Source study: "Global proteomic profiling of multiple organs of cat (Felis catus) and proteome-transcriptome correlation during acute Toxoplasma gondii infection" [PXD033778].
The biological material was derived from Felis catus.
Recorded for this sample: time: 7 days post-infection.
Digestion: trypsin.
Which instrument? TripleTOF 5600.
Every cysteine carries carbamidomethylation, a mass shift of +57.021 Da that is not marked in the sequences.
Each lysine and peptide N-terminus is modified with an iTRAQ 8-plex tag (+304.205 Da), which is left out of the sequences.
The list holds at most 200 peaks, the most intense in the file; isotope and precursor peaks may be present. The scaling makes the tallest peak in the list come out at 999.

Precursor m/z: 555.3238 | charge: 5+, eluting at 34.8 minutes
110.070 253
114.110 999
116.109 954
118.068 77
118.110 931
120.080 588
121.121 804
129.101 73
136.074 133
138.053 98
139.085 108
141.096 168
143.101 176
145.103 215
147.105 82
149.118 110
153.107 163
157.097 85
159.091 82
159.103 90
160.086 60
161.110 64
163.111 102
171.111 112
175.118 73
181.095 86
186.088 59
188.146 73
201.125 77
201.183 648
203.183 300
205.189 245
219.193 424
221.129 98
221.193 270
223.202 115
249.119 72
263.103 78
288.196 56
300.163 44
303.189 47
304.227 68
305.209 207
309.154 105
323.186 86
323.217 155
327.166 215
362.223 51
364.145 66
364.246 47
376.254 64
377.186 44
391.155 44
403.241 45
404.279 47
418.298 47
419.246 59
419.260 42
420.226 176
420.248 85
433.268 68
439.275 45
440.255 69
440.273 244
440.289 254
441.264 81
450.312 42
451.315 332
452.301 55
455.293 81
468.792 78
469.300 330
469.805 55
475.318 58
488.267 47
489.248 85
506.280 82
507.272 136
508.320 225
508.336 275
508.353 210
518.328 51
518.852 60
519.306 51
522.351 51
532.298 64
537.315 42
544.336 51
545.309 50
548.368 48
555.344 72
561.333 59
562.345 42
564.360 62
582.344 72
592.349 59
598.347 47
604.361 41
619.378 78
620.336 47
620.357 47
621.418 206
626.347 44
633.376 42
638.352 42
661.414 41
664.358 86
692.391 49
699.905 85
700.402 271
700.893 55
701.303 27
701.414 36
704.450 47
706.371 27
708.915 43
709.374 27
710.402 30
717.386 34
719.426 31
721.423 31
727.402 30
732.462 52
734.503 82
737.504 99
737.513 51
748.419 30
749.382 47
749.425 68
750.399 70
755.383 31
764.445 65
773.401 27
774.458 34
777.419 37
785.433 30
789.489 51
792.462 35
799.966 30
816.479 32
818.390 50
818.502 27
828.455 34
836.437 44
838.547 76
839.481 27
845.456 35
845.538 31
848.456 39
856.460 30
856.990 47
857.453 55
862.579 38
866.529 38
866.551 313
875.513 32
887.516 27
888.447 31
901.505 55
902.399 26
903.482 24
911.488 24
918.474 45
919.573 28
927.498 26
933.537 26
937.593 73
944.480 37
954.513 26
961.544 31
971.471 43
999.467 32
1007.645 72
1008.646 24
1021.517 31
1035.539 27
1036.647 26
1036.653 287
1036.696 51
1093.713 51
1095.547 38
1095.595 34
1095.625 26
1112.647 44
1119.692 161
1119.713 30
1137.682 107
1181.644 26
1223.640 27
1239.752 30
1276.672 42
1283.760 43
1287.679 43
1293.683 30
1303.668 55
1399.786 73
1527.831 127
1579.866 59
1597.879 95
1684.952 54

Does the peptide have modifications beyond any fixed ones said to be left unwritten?
No, nothing to report.

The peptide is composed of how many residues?
17 residues long.

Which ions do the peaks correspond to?
451.315 is y1 +K; 508.336 is y2 +G; 621.418 is y3 +L; 734.503 is y4 +I; 737.504 is b1 +K; 866.551 is b2 +E; 937.593 is b3 +A; 469.300 is b3++; 1036.653 is b4 +V; 1399.786 is b7 +TFD; 700.402 is b7++; 845.538 is y5-NH3; 919.573 is b3-H2O; 1119.692 is b5-H2O; 848.456 is b10-NH3++; 838.547 is a2; 309.154 is int(PTQ-H2O); 327.166 is int(PTQ); 305.209 is whole tag; 114.110 is reporter ion; 116.109 is reporter ion; 118.110 is reporter ion; 121.121 is reporter ion; 469.805 is b3++ iso1

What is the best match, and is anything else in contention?
#1 KEAVTFDQANPTQILGK	0.99